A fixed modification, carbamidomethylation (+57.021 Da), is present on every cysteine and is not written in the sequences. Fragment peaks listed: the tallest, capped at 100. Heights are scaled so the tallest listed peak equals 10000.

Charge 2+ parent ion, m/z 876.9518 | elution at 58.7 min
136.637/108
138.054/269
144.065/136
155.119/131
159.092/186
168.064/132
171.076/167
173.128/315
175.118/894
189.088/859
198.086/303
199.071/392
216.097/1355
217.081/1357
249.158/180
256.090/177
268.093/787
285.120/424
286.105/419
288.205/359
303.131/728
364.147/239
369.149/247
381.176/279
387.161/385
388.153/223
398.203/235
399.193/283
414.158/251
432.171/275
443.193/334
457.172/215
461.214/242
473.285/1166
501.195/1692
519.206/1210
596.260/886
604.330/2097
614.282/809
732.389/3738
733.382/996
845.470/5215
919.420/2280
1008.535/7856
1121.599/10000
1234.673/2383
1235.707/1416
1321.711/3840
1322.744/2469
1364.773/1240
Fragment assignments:
mz,ion
1121.599,y9
1008.535,y8
845.470,y7
1321.711,y11
732.389,y6
1234.673,y10
604.330,y5
501.195,b5-H2O
217.081,b2
216.097,SQ internal
519.206,b5
473.285,y4
175.118,y1
189.088,a2
614.282,b6-H2O
303.131,SQS internal
285.120,SQS-H2O internal
286.105,b3-H2O
199.071,b2-H2O
288.205,y2
198.086,SQ-H2O internal
432.171,b4
414.158,b4-H2O
Peptide call: DTSQSILYLQMNALR [0.99]
Modified residues: none; Elemental formula: C75H125N21O25S; Calculated monoisotopic mass: 1751.8876 Da; Explained intensity: 77%; Backbone bonds with an ion: 11 of 14; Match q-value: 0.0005

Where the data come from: Organism(s): Mus musculus. Protein cleavage by trypsin. The peptides were measured on Q Exactive.